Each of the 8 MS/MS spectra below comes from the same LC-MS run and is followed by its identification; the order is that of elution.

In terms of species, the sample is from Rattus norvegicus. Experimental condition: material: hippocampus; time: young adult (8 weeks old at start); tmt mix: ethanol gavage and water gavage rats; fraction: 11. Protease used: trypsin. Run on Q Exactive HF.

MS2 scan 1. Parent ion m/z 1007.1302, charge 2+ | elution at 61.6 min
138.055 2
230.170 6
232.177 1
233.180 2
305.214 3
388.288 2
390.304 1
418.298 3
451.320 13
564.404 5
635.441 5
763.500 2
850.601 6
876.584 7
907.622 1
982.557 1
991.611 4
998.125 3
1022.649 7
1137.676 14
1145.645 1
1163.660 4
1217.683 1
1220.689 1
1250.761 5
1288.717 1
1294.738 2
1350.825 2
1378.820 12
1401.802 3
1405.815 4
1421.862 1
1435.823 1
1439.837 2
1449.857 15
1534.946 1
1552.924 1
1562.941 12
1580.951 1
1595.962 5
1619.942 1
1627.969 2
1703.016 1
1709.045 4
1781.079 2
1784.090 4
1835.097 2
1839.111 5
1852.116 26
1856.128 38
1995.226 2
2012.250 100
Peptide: (tmtpro)-LK(tmtpro)GDDLQAIK(tmtpro)
Probability correct: 99%
Elemental formula: C72[13C]21H160N16[15N]6O25
Monoisotopic mass: 2012.2452 Da
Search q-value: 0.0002
Matched peaks:
138.055 2 n/a
230.170 6 n/a
232.177 1 n/a
233.180 2 n/a
305.214 3 tag ion
388.288 2 n/a
390.304 1 a1
418.298 3 b1
451.320 13 y1
564.404 5 y2
635.441 5 y3
763.500 2 y4
850.601 6 b2
876.584 7 y5
907.622 1 b3
982.557 1 n/a
991.611 4 y6
998.125 3 precursor-18^2+
1022.649 7 b4
1137.676 14 b5
1145.645 1 y8-18
1163.660 4 y8
1217.683 1 n/a
1220.689 1 n/a
1250.761 5 b6
1288.717 1 n/a
1294.738 2 n/a
1350.825 2 a7
1378.820 12 b7
1401.802 3 n/a
1405.815 4 n/a
1421.862 1 a8
1435.823 1 n/a
1439.837 2 n/a
1449.857 15 b8
1534.946 1 a9
1552.924 1 n/a
1562.941 12 b9
1580.951 1 n/a
1595.962 5 y9
1619.942 1 n/a
1627.969 2 n/a
1703.016 1 n/a
1709.045 4 n/a
1781.079 2 n/a
1784.090 4 n/a
1835.097 2 n/a
1839.111 5 n/a
1852.116 26 n/a
1856.128 38 n/a
1995.226 2 n/a
2012.250 100 n/a

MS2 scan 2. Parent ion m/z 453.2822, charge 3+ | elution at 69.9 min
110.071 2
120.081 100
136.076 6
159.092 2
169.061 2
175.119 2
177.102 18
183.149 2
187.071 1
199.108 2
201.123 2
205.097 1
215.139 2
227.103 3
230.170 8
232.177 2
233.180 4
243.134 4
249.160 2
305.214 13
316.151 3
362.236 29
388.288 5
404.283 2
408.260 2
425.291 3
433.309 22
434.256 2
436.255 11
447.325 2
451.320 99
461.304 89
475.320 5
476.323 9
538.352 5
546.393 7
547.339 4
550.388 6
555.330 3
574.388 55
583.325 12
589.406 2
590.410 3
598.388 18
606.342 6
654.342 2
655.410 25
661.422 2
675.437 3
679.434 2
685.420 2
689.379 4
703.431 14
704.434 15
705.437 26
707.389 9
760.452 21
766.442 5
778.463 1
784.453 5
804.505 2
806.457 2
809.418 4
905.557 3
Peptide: (tmtpro)-GVLEGFK(tmtpro)
Probability correct: 99%
Elemental formula: C51[13C]14H106N10[15N]4O16
Monoisotopic mass: 1356.8262 Da
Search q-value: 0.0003
Matched peaks:
110.071 2 n/a
120.081 100 immonium F
136.076 6 n/a
159.092 2 n/a
169.061 2 internal-EG-18
175.119 2 n/a
177.102 18 internal-GF-28
183.149 2 n/a
187.071 1 internal-EG
199.108 2 n/a
201.123 2 n/a
205.097 1 internal-GF
215.139 2 internal-LE-28
227.103 3 n/a
230.170 8 n/a
232.177 2 n/a
233.180 4 n/a
243.134 4 internal-LE
249.160 2 n/a
305.214 13 tag ion
316.151 3 n/a
362.236 29 b1
388.288 5 n/a
404.283 2 n/a
408.260 2 n/a
425.291 3 n/a
433.309 22 a2
434.256 2 n/a
436.255 11 n/a
447.325 2 n/a
451.320 99 y1
461.304 89 b2
475.320 5 n/a
476.323 9 n/a
538.352 5 n/a
546.393 7 a3
547.339 4 n/a
550.388 6 n/a
555.330 3 n/a
574.388 55 b3
583.325 12 n/a
589.406 2 n/a
590.410 3 n/a
598.388 18 y2
606.342 6 n/a
654.342 2 n/a
655.410 25 y3
661.422 2 n/a
675.437 3 a4
679.434 2 n/a
685.420 2 b4-18
689.379 4 n/a
703.431 14 b4
704.434 15 n/a
705.437 26 n/a
707.389 9 n/a
760.452 21 b5
766.442 5 y4-18
778.463 1 n/a
784.453 5 y4
804.505 2 n/a
806.457 2 n/a
809.418 4 n/a
905.557 3 n/a

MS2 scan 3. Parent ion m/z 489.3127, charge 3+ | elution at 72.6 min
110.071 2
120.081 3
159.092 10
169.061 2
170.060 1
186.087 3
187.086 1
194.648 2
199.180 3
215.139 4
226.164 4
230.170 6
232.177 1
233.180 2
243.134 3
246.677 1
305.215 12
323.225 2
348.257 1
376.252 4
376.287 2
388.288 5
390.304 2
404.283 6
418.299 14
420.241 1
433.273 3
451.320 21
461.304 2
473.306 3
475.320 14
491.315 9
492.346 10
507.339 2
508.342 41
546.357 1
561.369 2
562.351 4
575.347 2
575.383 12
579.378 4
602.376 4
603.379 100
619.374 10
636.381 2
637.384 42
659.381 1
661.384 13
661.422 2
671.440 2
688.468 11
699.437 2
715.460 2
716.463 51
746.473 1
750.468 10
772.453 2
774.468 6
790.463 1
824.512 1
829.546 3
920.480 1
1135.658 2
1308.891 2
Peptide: (tmtpro)-LGQIIEGK(tmtpro)
Probability correct: 99%
Elemental formula: C54[13C]14H118N12[15N]4O18
Monoisotopic mass: 1464.9161 Da
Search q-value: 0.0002
Matched peaks:
110.071 2 n/a
120.081 3 n/a
159.092 10 n/a
169.061 2 n/a
170.060 1 n/a
186.087 3 internal-GQ
187.086 1 n/a
194.648 2 n/a
199.180 3 n/a
215.139 4 internal-IE-28
226.164 4 y1^2+
230.170 6 n/a
232.177 1 n/a
233.180 2 n/a
243.134 3 internal-IE
246.677 1 n/a
305.215 12 tag ion
323.225 2 n/a
348.257 1 n/a
376.252 4 n/a
376.287 2 n/a
388.288 5 n/a
390.304 2 a1
404.283 6 n/a
418.299 14 b1
420.241 1 n/a
433.273 3 n/a
451.320 21 y1
461.304 2 n/a
473.306 3 n/a
475.320 14 b2
491.315 9 y2-17
492.346 10 n/a
507.339 2 n/a
508.342 41 y2
546.357 1 n/a
561.369 2 n/a
562.351 4 n/a
575.347 2 n/a
575.383 12 a3
579.378 4 n/a
602.376 4 n/a
603.379 100 b3
619.374 10 y3-18
636.381 2 n/a
637.384 42 y3
659.381 1 n/a
661.384 13 n/a
661.422 2 n/a
671.440 2 n/a
688.468 11 a4
699.437 2 b4-17
715.460 2 n/a
716.463 51 b4
746.473 1 n/a
750.468 10 y4
772.453 2 n/a
774.468 6 n/a
790.463 1 n/a
824.512 1 n/a
829.546 3 b5
920.480 1 n/a
1135.658 2 n/a
1308.891 2 n/a

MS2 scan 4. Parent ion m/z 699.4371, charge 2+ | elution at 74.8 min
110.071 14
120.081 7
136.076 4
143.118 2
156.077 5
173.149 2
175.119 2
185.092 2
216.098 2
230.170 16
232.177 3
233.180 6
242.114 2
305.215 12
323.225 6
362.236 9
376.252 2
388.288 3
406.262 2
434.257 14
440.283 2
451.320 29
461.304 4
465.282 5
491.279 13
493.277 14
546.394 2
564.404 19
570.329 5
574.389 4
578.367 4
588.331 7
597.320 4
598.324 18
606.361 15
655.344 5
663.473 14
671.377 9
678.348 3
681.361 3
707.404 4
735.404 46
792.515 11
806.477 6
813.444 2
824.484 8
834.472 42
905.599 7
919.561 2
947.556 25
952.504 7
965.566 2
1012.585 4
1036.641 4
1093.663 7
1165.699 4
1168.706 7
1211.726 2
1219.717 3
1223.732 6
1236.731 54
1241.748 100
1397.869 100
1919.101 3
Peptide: (tmtpro)-GMLEVIK(tmtpro)
Probability correct: 99%
Elemental formula: C51[13C]14H114N10[15N]4O16S
Monoisotopic mass: 1396.8609 Da
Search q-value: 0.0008
Matched peaks:
110.071 14 n/a
120.081 7 n/a
136.076 4 n/a
143.118 2 n/a
156.077 5 n/a
173.149 2 n/a
175.119 2 n/a
185.092 2 n/a
216.098 2 n/a
230.170 16 n/a
232.177 3 n/a
233.180 6 n/a
242.114 2 n/a
305.215 12 tag ion
323.225 6 n/a
362.236 9 b1
376.252 2 n/a
388.288 3 n/a
406.262 2 n/a
434.257 14 n/a
440.283 2 n/a
451.320 29 y1
461.304 4 n/a
465.282 5 a2
491.279 13 n/a
493.277 14 b2
546.394 2 y2-18
564.404 19 y2
570.329 5 n/a
574.389 4 n/a
578.367 4 a3
588.331 7 n/a
597.320 4 n/a
598.324 18 n/a
606.361 15 b3
655.344 5 n/a
663.473 14 y3
671.377 9 n/a
678.348 3 n/a
681.361 3 n/a
707.404 4 a4
735.404 46 b4
792.515 11 y4
806.477 6 a5
813.444 2 n/a
824.484 8 n/a
834.472 42 b5
905.599 7 y5
919.561 2 a6
947.556 25 b6
952.504 7 n/a
965.566 2 n/a
1012.585 4 n/a
1036.641 4 y6
1093.663 7 n/a
1165.699 4 n/a
1168.706 7 n/a
1211.726 2 n/a
1219.717 3 n/a
1223.732 6 n/a
1236.731 54 n/a
1241.748 100 n/a
1397.869 100 precursor
1919.101 3 n/a

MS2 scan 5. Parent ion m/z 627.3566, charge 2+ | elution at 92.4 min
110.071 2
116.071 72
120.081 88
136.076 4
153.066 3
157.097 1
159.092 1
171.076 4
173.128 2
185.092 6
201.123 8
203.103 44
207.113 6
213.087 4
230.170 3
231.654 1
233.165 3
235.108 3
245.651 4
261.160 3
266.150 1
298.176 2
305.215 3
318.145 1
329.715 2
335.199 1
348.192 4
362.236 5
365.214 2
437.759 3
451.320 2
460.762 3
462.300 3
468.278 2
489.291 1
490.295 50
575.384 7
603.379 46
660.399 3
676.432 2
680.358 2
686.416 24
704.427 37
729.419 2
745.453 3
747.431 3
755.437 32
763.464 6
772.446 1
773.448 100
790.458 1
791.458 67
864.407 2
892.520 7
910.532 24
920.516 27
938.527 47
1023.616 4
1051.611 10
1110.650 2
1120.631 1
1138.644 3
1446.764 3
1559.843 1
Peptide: (tmtpro)-GQLTSFLSP
Probability correct: 99%
Elemental formula: C51[13C]7H93N11[15N]2O17
Monoisotopic mass: 1252.6988 Da
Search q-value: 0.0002
Matched peaks:
110.071 2 n/a
116.071 72 y1
120.081 88 immonium F
136.076 4 n/a
153.066 3 n/a
157.097 1 n/a
159.092 1 n/a
171.076 4 n/a
173.128 2 internal-LS-28
185.092 6 y2-18
201.123 8 internal-LS
203.103 44 y2
207.113 6 internal-SF-28
213.087 4 n/a
230.170 3 n/a
231.654 1 n/a
233.165 3 internal-FL-28
235.108 3 internal-SF
245.651 4 n/a
261.160 3 internal-FL
266.150 1 n/a
298.176 2 y3-18
305.215 3 tag ion
318.145 1 n/a
329.715 2 n/a
335.199 1 n/a
348.192 4 internal-SFL
362.236 5 b1
365.214 2 n/a
437.759 3 n/a
451.320 2 n/a
460.762 3 n/a
462.300 3 a2
468.278 2 n/a
489.291 1 n/a
490.295 50 b2
575.384 7 a3
603.379 46 b3
660.399 3 n/a
676.432 2 a4
680.358 2 n/a
686.416 24 b4-18
704.427 37 b4
729.419 2 n/a
745.453 3 n/a
747.431 3 n/a
755.437 32 n/a
763.464 6 a5
772.446 1 n/a
773.448 100 b5-18
790.458 1 n/a
791.458 67 b5
864.407 2 n/a
892.520 7 n/a
910.532 24 a6
920.516 27 b6-18
938.527 47 b6
1023.616 4 a7
1051.611 10 b7
1110.650 2 a8
1120.631 1 b8-18
1138.644 3 b8
1446.764 3 n/a
1559.843 1 n/a

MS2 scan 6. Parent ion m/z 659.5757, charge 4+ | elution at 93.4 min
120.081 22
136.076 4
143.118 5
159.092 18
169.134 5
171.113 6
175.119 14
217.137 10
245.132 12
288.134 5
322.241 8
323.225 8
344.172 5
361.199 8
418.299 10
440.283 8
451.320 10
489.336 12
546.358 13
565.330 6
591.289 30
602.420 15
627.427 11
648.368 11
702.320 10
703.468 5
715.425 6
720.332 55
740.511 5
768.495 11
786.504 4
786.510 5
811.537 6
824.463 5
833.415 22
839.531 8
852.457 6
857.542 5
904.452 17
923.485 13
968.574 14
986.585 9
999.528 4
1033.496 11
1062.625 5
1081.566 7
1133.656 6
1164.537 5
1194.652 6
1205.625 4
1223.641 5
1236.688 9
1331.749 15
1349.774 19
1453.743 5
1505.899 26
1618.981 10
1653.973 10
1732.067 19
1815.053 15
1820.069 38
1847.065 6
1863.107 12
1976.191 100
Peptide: (tmtpro)-VASNPYTWFTMEALEETWR
Probability correct: 99%
Elemental formula: C115[13C]7H176N26[15N]2O35S
Monoisotopic mass: 2634.2749 Da
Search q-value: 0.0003
Matched peaks:
120.081 22 immonium F
136.076 4 immonium Y
143.118 5 n/a
159.092 18 immonium W
169.134 5 n/a
171.113 6 n/a
175.119 14 y1
217.137 10 n/a
245.132 12 n/a
288.134 5 n/a
322.241 8 n/a
323.225 8 n/a
344.172 5 y2-17
361.199 8 y2
418.299 10 n/a
440.283 8 n/a
451.320 10 n/a
489.336 12 n/a
546.358 13 n/a
565.330 6 n/a
591.289 30 y4
602.420 15 n/a
627.427 11 n/a
648.368 11 n/a
702.320 10 y5-18
703.468 5 n/a
715.425 6 n/a
720.332 55 y5
740.511 5 n/a
768.495 11 n/a
786.504 4 n/a
786.510 5 n/a
811.537 6 n/a
824.463 5 n/a
833.415 22 y6
839.531 8 n/a
852.457 6 n/a
857.542 5 n/a
904.452 17 y7
923.485 13 n/a
968.574 14 n/a
986.585 9 n/a
999.528 4 n/a
1033.496 11 y8
1062.625 5 n/a
1081.566 7 n/a
1133.656 6 n/a
1164.537 5 y9
1194.652 6 n/a
1205.625 4 b8-18
1223.641 5 b8
1236.688 9 n/a
1331.749 15 n/a
1349.774 19 n/a
1453.743 5 b10-18
1505.899 26 n/a
1618.981 10 n/a
1653.973 10 n/a
1732.067 19 n/a
1815.053 15 n/a
1820.069 38 n/a
1847.065 6 n/a
1863.107 12 n/a
1976.191 100 n/a

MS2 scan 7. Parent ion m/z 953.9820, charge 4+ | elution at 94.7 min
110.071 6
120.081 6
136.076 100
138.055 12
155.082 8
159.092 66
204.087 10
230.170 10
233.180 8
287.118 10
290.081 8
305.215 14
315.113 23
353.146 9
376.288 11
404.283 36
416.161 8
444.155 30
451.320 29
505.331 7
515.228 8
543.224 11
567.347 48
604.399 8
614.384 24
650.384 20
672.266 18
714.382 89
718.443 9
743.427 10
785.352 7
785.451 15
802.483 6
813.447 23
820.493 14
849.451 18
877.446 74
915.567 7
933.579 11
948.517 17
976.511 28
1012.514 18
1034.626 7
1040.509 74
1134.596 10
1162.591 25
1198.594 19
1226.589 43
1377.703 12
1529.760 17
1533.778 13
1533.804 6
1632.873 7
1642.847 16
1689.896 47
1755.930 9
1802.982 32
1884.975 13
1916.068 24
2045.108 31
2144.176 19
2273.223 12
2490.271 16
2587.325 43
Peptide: (tmtpro)-VYM(ox)YYWPGC(cam)EVEILGVRPTYC(cam)LEYK(tmtpro)
Probability correct: 99%
Elemental formula: C165[13C]14H264N34[15N]4O47S3
Monoisotopic mass: 3811.8949 Da
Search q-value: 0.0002
Matched peaks:
110.071 6 n/a
120.081 6 n/a
136.076 100 immonium Y
138.055 12 n/a
155.082 8 internal-PG
159.092 66 immonium W
204.087 10 n/a
230.170 10 n/a
233.180 8 n/a
287.118 10 n/a
290.081 8 internal-C(cam)E
305.215 14 tag ion
315.113 23 internal-PGC(cam)
353.146 9 n/a
376.288 11 a1
404.283 36 b1
416.161 8 n/a
444.155 30 internal-PGC(cam)E
451.320 29 y1
505.331 7 n/a
515.228 8 n/a
543.224 11 internal-PGC(cam)EV
567.347 48 b2
604.399 8 n/a
614.384 24 y2
650.384 20 b3-64
672.266 18 internal-PGC(cam)EVE
714.382 89 b3
718.443 9 n/a
743.427 10 y3
785.352 7 n/a
785.451 15 n/a
802.483 6 n/a
813.447 23 b4-64
820.493 14 n/a
849.451 18 a4
877.446 74 b4
915.567 7 n/a
933.579 11 n/a
948.517 17 n/a
976.511 28 b5-64
1012.514 18 a5
1034.626 7 n/a
1040.509 74 b5
1134.596 10 n/a
1162.591 25 b6-64
1198.594 19 a6
1226.589 43 b6
1377.703 12 y8
1529.760 17 n/a
1533.778 13 n/a
1533.804 6 y9
1632.873 7 y10
1642.847 16 n/a
1689.896 47 y11
1755.930 9 n/a
1802.982 32 y12
1884.975 13 n/a
1916.068 24 y13
2045.108 31 y14
2144.176 19 y15
2273.223 12 y16
2490.271 16 y18
2587.325 43 y19

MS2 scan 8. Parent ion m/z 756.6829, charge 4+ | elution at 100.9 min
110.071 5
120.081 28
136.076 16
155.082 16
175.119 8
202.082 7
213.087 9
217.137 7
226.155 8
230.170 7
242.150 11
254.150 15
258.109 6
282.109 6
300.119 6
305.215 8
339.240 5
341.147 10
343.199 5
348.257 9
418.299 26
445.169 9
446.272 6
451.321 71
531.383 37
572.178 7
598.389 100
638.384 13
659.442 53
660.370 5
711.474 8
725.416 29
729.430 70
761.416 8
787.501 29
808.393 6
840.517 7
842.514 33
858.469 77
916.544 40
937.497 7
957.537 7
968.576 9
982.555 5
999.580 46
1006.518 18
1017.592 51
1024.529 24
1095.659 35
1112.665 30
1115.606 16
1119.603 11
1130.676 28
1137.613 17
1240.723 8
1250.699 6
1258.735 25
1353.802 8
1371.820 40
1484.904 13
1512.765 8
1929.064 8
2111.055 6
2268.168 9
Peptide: (tmtpro)-IIQQETLQLINSNEPGVIMFK(tmtpro)
Probability correct: 99%
Elemental formula: C124[13C]14H229N29[15N]4O39S
Monoisotopic mass: 3022.7022 Da
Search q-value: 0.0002
Matched peaks:
110.071 5 n/a
120.081 28 immonium F
136.076 16 n/a
155.082 16 internal-PG
175.119 8 n/a
202.082 7 internal-NS
213.087 9 n/a
217.137 7 n/a
226.155 8 n/a
230.170 7 n/a
242.150 11 internal-IQ
254.150 15 internal-PGV
258.109 6 internal-QE
282.109 6 n/a
300.119 6 n/a
305.215 8 tag ion
339.240 5 n/a
341.147 10 internal-NEP
343.199 5 internal-TLQ
348.257 9 n/a
418.299 26 b1
445.169 9 internal-NSNE
446.272 6 n/a
451.321 71 y1
531.383 37 b2
572.178 7 n/a
598.389 100 y2
638.384 13 n/a
659.442 53 b3
660.370 5 n/a
711.474 8 n/a
725.416 29 n/a
729.430 70 y3
761.416 8 n/a
787.501 29 b4
808.393 6 n/a
840.517 7 n/a
842.514 33 y4
858.469 77 n/a
916.544 40 b5
937.497 7 n/a
957.537 7 n/a
968.576 9 n/a
982.555 5 n/a
999.580 46 b6-18
1006.518 18 n/a
1017.592 51 b6
1024.529 24 n/a
1095.659 35 y7
1112.665 30 b7-18
1115.606 16 n/a
1119.603 11 n/a
1130.676 28 b7
1137.613 17 n/a
1240.723 8 b8-18
1250.699 6 n/a
1258.735 25 b8
1353.802 8 b9-18
1371.820 40 b9
1484.904 13 b10
1512.765 8 n/a
1929.064 8 b14
2111.055 6 n/a
2268.168 9 n/a